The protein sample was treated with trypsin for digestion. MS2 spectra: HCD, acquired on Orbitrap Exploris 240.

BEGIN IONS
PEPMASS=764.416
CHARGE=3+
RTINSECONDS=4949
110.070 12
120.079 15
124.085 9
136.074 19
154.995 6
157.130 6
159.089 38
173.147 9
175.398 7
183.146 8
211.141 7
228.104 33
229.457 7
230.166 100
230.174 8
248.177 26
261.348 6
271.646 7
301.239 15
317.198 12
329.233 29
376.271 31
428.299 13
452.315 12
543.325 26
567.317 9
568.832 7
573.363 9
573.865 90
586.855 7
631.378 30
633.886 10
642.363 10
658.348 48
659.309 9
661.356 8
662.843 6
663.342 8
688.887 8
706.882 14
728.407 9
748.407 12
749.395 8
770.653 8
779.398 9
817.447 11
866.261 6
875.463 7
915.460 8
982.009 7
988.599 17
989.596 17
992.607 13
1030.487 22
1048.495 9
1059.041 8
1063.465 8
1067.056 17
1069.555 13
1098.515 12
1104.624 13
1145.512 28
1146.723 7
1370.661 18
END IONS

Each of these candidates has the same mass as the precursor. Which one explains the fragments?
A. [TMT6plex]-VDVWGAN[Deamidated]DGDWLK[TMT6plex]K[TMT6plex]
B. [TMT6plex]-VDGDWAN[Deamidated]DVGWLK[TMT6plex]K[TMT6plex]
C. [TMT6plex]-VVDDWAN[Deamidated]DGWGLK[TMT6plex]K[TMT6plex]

Answer: C ([TMT6plex]-VVDDWAN[Deamidated]DGWGLK[TMT6plex]K[TMT6plex]).

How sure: 99%
Interpreted peaks: 159.089 = immonium W, 230.166 = whole tag, 301.239 = a1, 329.233 = b1, 376.271 = y1, 428.299 = b2, 452.315 = y4^2, 543.325 = b3, 573.865 = y6^2, 631.378 = y7^2, 658.348 = b4, 688.887 = y8^2, 817.447 = y10^2, 915.460 = b6, 982.009 = y13^2, 1030.487 = b7, 1145.512 = b8, 1146.723 = y6